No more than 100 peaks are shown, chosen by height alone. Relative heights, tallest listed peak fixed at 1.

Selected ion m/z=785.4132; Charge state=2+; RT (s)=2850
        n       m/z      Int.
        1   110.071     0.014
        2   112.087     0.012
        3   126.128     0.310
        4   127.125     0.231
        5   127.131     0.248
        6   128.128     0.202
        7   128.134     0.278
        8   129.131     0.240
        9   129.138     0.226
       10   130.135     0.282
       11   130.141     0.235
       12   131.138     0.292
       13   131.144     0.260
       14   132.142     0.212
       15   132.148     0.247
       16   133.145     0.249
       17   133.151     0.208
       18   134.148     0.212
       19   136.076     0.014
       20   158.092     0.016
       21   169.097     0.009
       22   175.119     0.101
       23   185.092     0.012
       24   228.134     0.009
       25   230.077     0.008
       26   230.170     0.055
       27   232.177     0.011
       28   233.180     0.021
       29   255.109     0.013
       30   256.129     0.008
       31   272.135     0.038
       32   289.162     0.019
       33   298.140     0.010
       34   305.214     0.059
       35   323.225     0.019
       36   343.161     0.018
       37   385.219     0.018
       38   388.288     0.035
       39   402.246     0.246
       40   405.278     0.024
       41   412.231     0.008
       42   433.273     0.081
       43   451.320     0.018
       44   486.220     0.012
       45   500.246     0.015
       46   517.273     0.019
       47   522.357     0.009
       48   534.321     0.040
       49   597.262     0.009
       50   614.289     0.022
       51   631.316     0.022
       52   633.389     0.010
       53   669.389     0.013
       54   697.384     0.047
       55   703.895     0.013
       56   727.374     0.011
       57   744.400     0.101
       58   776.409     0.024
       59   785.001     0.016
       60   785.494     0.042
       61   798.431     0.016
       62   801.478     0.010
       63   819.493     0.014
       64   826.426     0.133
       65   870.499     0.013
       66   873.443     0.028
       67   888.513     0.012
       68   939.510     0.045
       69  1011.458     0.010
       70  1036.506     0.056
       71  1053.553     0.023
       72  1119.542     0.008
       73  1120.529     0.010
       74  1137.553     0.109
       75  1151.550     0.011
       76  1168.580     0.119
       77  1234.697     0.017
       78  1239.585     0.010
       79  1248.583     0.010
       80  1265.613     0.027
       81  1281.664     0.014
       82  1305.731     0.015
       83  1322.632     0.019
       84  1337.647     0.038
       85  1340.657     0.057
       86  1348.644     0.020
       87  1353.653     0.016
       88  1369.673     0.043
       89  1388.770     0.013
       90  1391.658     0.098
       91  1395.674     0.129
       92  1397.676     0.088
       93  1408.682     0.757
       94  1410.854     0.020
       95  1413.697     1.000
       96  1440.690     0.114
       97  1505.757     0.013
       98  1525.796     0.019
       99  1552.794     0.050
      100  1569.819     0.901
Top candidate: [TMTpro]-QTYELNDLNR (prob. 0.99)
Modified residues: a TMTpro tag on the N-terminus
Monoisotopic mass: 1568.8119 Da
Mass error: -0.0 ppm
Bond coverage: 9 of 9
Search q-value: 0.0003
From protein: Phospholipid phosphatase-related protein type 4 (Plppr4, Q7TMB7)
Residues: 662-671
Order not fixed by the main ion series: none
Ions assigned: 175.119 y1, 289.162 y2, 402.246 y3, 517.273 y4, 631.316 y5, 744.400 y6, 873.443 y7, 1036.506 y8, 1137.553 y9, 433.273 b1, 534.321 b2, 697.384 b3, 826.426 b4, 939.510 b5, 1053.553 b6, 1168.580 b7, 1281.664 b8, 158.092 y1-NH3, 272.135 y2-NH3, 385.219 y3-NH3, 500.246 y4-NH3, 614.289 y5-NH3, 727.374 y6-NH3, 1119.542 y9-H2O, 1120.529 y9-NH3, 1151.550 b7-NH3, 405.278 a1, 669.389 a3, 798.431 a4, 776.409 parent-H2O²⁺, 1569.819 parent, 343.161 internal-LND, 112.087 Imm-R-NH3, 136.076 Imm-Y, 305.214 cleaved tag, 126.128 reporter, 127.125 reporter, 127.131 reporter, 128.128 reporter, 128.134 reporter, 129.131 reporter, 129.138 reporter, 130.135 reporter, 130.141 reporter, 131.138 reporter, 131.144 reporter, 132.142 reporter, 132.148 reporter, 133.145 reporter, 133.151 reporter, 134.148 reporter

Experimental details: Biological source: Rattus norvegicus. The sample: material: hippocampus; time: young adult (8 weeks old at start); tmt mix: ethanol gavage and water gavage rats; fraction: 15. Proteins were proteolysed with trypsin. MS/MS acquired on Q Exactive HF.